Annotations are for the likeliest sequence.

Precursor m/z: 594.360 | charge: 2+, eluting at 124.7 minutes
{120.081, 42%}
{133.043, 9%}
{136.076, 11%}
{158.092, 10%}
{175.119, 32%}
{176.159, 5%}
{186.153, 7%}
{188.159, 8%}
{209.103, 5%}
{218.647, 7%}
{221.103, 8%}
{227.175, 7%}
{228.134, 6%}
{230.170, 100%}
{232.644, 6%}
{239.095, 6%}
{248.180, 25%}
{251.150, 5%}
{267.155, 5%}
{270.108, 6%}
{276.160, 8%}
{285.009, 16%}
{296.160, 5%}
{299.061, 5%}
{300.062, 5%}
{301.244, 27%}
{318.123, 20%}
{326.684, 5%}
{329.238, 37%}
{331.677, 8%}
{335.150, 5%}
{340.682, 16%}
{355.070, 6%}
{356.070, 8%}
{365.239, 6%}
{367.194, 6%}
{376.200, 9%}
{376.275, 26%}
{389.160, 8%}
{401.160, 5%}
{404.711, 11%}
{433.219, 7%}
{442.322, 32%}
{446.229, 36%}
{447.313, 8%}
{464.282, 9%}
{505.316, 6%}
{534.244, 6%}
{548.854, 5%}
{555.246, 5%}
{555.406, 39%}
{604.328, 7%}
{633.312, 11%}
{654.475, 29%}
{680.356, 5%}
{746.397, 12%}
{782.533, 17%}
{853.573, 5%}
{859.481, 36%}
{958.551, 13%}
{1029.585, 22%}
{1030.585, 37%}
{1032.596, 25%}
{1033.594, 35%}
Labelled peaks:
- 175.119: y1
- 335.150: y2
- 534.244: y4
- 633.312: y5
- 746.397: y6
- 859.481: y7
- 329.238: b1
- 442.322: b2
- 555.406: b3
- 654.475: b4
- 782.533: b5
- 853.573: b6
- 158.092: y1-NH3
- 318.123: y2-NH3
- 389.160: y3-NH3
- 301.244: a1
- 133.043: Imm-C(cam)
- 230.170: cleaved tag
Potential peptides:
1. [TMT6plex]-VIIVQAC[Carbamidomethyl]R: 0.99
Modified residues: a TMT 6/10/11-plex tag on the N-terminus and carbamidomethylation on C7
Theoretical neutral mass: 1186.7059 Da
Share of listed intensity explained: 45%

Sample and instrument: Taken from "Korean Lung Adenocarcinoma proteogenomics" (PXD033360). Taxon: Homo sapiens. Conditions of this sample: material: lung tissue; clinical group: never-smoker lung adenocarcinoma without EGFR or ALK alteration; extract: tryptic peptides, high-pH reversed-phase fraction, global proteome; fraction: 21. The peptides result from digestion with trypsin. Run on Q Exactive, fragmented with HCD.